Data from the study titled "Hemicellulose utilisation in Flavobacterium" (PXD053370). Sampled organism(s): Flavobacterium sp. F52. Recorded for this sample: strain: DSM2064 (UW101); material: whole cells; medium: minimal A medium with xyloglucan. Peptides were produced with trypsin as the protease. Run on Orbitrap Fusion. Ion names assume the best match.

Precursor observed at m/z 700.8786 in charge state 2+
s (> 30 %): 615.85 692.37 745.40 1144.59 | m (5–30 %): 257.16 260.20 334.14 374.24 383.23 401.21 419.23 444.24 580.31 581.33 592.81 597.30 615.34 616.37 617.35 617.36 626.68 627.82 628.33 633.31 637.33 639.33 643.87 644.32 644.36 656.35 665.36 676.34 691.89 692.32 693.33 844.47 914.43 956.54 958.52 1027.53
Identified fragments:
* 374.24 = y3
* 616.37 = y5
* 745.40 = y6
* 844.47 = y7
* 958.52 = y8
* 1144.59 = y9
* 257.16 = b2
* 656.35 = b5
* 914.43 = b7
* 1027.53 = b8
* 627.82 = b10++
* 628.33 = y10-NH3++
* 639.33 = b5-NH3
* 692.37 = parent-NH3++
Top candidate: KQWNVEEINIK
Match probability: 0.99
Other contenders: nothing close
Calculated monoisotopic mass: 1399.7460 Da
Mass error: -2.4 ppm
Intensity explained: 45%
Observed mass: 1399.743 Da
Order not fixed by the main ion series: K1-Q2, N9-I10